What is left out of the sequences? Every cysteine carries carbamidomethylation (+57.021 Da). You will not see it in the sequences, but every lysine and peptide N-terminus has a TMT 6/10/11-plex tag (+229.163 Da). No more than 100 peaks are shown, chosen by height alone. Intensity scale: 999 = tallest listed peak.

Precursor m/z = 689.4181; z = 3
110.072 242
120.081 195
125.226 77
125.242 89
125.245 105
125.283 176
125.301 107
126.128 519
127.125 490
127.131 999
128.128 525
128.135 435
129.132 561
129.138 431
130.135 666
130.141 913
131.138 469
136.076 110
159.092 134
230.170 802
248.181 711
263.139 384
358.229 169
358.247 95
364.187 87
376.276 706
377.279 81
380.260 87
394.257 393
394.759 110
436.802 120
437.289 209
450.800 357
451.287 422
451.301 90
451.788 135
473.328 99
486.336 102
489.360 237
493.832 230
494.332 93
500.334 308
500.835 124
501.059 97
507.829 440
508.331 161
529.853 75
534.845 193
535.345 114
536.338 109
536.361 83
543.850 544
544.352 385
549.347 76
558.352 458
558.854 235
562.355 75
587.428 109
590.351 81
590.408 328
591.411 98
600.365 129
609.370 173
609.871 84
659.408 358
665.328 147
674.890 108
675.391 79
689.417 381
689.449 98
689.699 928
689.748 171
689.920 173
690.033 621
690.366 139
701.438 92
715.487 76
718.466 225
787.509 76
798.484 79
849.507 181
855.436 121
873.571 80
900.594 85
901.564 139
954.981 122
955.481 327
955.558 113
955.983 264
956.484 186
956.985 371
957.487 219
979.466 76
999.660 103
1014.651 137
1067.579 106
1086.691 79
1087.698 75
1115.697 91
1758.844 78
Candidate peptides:
* KAELVSMMQTIK (99%)
Formula: C83[13C]12H167N18[15N]3O24S2
Monoisotopic mass: 2065.2248 Da
Intensity explained: 54%
Cleavages seen: 10 of 11
Precursor neutral mass: 2065.232 Da
Stretches of unproven order: A2-E3
Labelled peaks: 126.128 (reporter); 127.125 (reporter); 127.131 (reporter); 128.128 (reporter); 128.135 (reporter); 129.132 (reporter); 129.138 (reporter); 130.135 (reporter); 130.141 (reporter); 131.138 (reporter); 230.170 (whole tag); 376.276 (y1); 377.279 (y1 13C); 394.257 (b3^2); 394.759 (b3^2 13C); 450.800 (b4^2); 451.301 (b4^2 13C); 489.360 (y2); 500.334 (b5^2); 500.835 (b5^2 13C); 534.845 (b6-H2O^2); 535.345 (b6-H2O^2 13C); 543.850 (b6^2); 544.352 (b6^2 13C); 587.428 (b1); 590.408 (y3); 591.411 (y3 13C); 600.365 (b7-H2O^2); 609.370 (b7^2); 609.871 (b7^2 13C); 674.890 (b8^2); 675.391 (b8^2 13C); 689.417 (precursor^3); 689.748 (precursor^3 13C); 701.438 (y4-NH3); 718.466 (y4); 787.509 (b3); 849.507 (y5); 900.594 (b4); 999.660 (b5); 1067.579 (y7); 1086.691 (b6); 1087.698 (b6 13C)

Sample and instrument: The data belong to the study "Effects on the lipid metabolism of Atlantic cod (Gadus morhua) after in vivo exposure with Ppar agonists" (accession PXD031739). Source organism: Gadus morhua. Experimental condition: material: liver. Digestion of the proteins employed trypsin. Data were collected with HCD fragmentation on Q Exactive.